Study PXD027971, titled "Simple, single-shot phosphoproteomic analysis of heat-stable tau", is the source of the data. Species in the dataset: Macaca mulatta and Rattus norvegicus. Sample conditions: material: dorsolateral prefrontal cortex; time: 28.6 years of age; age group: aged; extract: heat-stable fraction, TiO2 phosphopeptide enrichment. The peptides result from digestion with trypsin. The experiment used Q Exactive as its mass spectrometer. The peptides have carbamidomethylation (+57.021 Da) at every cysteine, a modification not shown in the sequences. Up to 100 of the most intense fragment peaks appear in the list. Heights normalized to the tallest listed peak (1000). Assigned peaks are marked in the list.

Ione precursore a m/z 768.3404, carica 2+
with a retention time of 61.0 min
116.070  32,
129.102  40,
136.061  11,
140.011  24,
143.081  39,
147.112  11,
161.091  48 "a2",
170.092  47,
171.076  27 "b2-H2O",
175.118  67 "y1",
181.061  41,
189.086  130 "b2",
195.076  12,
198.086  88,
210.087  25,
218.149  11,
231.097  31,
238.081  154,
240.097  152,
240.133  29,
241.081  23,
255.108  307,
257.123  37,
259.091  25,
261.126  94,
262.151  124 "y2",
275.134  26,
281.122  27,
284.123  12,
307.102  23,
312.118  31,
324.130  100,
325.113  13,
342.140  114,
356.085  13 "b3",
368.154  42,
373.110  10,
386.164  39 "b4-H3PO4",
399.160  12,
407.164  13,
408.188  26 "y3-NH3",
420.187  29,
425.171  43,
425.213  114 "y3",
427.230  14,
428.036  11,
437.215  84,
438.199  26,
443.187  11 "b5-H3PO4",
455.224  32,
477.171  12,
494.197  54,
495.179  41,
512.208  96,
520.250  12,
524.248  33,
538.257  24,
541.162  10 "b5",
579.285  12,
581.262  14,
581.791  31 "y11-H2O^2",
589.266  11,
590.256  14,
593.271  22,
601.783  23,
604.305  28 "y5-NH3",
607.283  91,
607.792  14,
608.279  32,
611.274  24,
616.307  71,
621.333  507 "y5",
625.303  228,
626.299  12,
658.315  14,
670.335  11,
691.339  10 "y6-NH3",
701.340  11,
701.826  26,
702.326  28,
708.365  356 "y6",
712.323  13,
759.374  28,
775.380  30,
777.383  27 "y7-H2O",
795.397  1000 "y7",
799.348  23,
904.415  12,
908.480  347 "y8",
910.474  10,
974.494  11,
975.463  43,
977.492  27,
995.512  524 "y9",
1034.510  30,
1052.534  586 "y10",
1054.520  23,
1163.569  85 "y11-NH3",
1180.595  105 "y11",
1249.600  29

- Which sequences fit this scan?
  STS(+79.97)QGSISSPVYSR (confidence 98%)

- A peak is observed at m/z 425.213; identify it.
  Peak at m/z 425.213, assigned y3: the last 3 residues (YSR), charge 1+.

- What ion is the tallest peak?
  The peak at m/z 795.397 is the ion y7, which here means the last 7 residues (SSPVYSR), charge 1+.